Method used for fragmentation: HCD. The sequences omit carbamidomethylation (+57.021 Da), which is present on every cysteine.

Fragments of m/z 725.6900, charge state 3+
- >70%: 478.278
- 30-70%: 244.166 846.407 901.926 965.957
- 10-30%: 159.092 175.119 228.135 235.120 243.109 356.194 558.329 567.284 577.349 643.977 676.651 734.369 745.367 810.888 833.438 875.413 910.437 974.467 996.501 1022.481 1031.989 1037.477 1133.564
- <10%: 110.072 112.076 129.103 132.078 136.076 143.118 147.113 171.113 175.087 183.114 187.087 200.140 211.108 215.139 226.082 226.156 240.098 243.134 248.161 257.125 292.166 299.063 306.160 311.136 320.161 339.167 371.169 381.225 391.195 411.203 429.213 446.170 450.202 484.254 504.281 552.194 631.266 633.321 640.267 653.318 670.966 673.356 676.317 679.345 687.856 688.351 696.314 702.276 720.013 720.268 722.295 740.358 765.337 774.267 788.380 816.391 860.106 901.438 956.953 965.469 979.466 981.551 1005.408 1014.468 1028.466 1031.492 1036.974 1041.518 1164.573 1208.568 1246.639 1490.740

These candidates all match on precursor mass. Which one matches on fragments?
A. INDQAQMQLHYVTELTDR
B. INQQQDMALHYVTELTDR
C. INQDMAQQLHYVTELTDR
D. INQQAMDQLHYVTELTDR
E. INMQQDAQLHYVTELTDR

Option D.

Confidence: 99%
Interpreted peaks: 846.407 y14^2, 965.957 y16-NH3^2, 901.926 y15-NH3^2, 996.501 y8, 810.888 y13^2, 910.437 y15^2, 228.135 b2, 745.367 y12^2, 1133.564 y9, 734.369 y6, 833.438 y7, 1022.481 y17-H2O^2, 1031.989 y17^2 M+1, 175.119 y1, 356.194 b3, 974.467 y16^2, 243.109 int(NQ), 567.284 y9^2, 1031.492 y17^2, 211.108 b2-NH3, 504.281 y4, 339.167 b3-NH3, 965.469 y16-H2O^2, 901.438 y15-H2O^2, 257.125 int(QQ), 679.345 y11-NH3^2, 215.139 int(LT), 687.856 y11^2, 1246.639 y10, 243.134 int(EL), 110.072 immonium H, 200.140 a2, 136.076 immonium Y, 633.321 y5, 371.169 int(NQQ), 720.013 precursor-NH3^3, 391.195 y3, 484.254 b4, 446.170 int(QAMD)